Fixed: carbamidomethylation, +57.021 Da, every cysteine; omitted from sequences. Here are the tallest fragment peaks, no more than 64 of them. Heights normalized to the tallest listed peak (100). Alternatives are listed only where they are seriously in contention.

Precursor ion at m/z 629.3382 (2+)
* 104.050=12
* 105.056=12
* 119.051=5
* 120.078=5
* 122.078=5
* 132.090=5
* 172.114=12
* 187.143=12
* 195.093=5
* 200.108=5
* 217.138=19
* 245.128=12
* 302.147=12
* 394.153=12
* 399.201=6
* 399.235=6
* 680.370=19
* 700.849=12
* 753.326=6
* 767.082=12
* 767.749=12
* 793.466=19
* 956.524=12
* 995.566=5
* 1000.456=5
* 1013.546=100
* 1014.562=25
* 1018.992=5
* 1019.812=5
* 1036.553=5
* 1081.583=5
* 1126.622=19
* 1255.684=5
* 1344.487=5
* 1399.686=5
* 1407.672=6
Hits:
1. MLGYLLSWFK (99%)
Mods: none
Matched intensity: 52%
Backbone bonds with an ion: 5 of 9
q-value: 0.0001
Observed mass: 1256.662 Da
Residues whose order the peaks leave open: L6-K10
Fragment matches: {"680.37": "y5", "793.47": "y6", "956.52": "y7", "1013.55": "y8", "1126.62": "y9", "245.13": "b2", "302.15": "b3", "217.14": "a2", "104.05": "immonium M", "120.08": "immonium F"}

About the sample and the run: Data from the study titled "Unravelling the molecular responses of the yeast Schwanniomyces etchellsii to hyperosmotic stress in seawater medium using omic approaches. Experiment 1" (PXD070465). Sample conditions: organism: Schwanniomyces etchellsii; strain: CECT 11406; material: yeast cells. Proteins were cut into peptides with trypsin. Data acquired on TripleTOF 6600+.